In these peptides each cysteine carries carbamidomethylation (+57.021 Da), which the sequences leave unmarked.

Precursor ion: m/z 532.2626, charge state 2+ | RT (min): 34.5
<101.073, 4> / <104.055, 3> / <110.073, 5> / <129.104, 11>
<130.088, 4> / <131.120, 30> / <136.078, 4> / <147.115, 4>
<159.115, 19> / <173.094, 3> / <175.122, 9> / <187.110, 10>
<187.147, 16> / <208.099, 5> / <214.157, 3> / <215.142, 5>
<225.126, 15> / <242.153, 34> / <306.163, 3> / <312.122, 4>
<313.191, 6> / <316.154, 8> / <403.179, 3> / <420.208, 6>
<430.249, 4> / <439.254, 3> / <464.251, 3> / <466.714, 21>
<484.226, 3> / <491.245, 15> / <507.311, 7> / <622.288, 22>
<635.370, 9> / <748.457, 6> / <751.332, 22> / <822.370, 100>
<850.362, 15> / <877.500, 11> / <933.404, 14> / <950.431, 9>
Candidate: IQAEMANMR
Estimated confidence: very high
Could also be: none in contention
Modified residues: none
Calculated monoisotopic mass: 1062.4950 Da
Error: +14.7 ppm
Explained intensity: 61%
Protein: Protein GrpE (grpE, A0A5F0MBG9)
Species: Carnobacterium divergens
Stretches of unproven order: none
Annotation:
<101.073, 4> (immonium Q) / <104.055, 3> (immonium M) / <110.073, 5> (?) / <129.104, 11> (?)
<130.088, 4> (?) / <131.120, 30> (?) / <136.078, 4> (?) / <147.115, 4> (?)
<159.115, 19> (?) / <173.094, 3> (?) / <175.122, 9> (y1) / <187.110, 10> (?)
<187.147, 16> (?) / <208.099, 5> (?) / <214.157, 3> (a2) / <215.142, 5> (?)
<225.126, 15> (b2-NH3) / <242.153, 34> (b2) / <306.163, 3> (y2) / <312.122, 4> (?)
<313.191, 6> (b3) / <316.154, 8> (?) / <403.179, 3> (y3-NH3) / <420.208, 6> (y3)
<430.249, 4> (?) / <439.254, 3> (?) / <464.251, 3> (?) / <466.714, 21> (y8-H2O 2+)
<484.226, 3> (?) / <491.245, 15> (y4) / <507.311, 7> (?) / <622.288, 22> (y5)
<635.370, 9> (?) / <748.457, 6> (?) / <751.332, 22> (y6) / <822.370, 100> (y7)
<850.362, 15> (?) / <877.500, 11> (?) / <933.404, 14> (y8-NH3) / <950.431, 9> (y8)

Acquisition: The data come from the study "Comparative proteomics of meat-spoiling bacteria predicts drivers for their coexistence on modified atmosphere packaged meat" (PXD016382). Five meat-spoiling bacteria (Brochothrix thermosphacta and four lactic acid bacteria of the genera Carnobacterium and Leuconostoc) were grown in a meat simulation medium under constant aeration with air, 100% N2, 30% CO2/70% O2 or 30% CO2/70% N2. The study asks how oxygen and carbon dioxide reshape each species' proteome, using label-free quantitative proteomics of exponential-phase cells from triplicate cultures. Sample conditions: material: bacterial cells; medium: meat simulation medium; time: exponential growth phase. The peptides result from digestion with trypsin. The instrument in this experiment was Q Exactive HF-X; ions were fragmented by HCD.